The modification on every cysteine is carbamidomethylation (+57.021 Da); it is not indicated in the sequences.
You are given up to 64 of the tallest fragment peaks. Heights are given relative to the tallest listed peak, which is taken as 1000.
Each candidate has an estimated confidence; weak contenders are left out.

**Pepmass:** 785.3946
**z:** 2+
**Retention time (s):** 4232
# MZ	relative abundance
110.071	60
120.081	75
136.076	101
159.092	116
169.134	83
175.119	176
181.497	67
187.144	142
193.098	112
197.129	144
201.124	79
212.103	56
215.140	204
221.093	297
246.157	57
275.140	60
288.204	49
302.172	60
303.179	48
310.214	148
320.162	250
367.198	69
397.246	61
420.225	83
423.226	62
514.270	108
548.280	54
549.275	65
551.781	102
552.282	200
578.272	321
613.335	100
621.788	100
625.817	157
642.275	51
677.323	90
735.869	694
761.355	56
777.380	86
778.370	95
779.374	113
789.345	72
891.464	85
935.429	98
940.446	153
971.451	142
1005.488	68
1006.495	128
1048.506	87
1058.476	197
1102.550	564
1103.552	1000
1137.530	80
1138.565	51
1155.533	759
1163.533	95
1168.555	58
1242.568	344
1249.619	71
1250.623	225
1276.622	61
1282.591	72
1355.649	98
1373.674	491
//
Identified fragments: 367.198 y3 +YGK; 514.270 y4 +F; 613.335 y5 +V; 971.451 y9; 1058.476 y10 +S; 1155.533 y11 +P; 578.272 y11++; 1242.568 y12 +S; 621.788 y12++; 1355.649 y13 +I; 215.140 b2 +LT; 1137.530 y11-H2O; 197.129 b2-H2O; 310.214 b3-H2O; 397.246 b4-H2O; 187.144 a2; 302.172 int. TIS; 120.081 imm F; 136.076 imm Y
Possible identities: {"LTISPSGEGDVFYGK": "high, 99%"}
Molecular formula: C71H108N16O24; Precursor mass error: +1.5 ppm; Matched intensity: 32%; Protein match: SAG-related sequence SRS34A (SRS34A, A0A125YIJ3); Position in protein: 61-75; Residues whose order the peaks leave open: L1-T2, G7-D10, Y13-K15
Likely interfering peptide: VPPLDISSCSPELR/2 at m/z 785.40, with 175.119 y1; 288.204 y2; 935.429 y8; 1048.506 y9; 1163.533 y10; 1276.622 y11; 1373.674 y12

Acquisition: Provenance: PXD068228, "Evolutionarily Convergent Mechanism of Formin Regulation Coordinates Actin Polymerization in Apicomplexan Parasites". The sample material stems from Toxoplasma gondii ME49. Recorded for this sample: strain: ME49; extract: in-gel tryptic digest. Proteolysis: trypsin. What were the spectra measured on? Orbitrap Eclipse.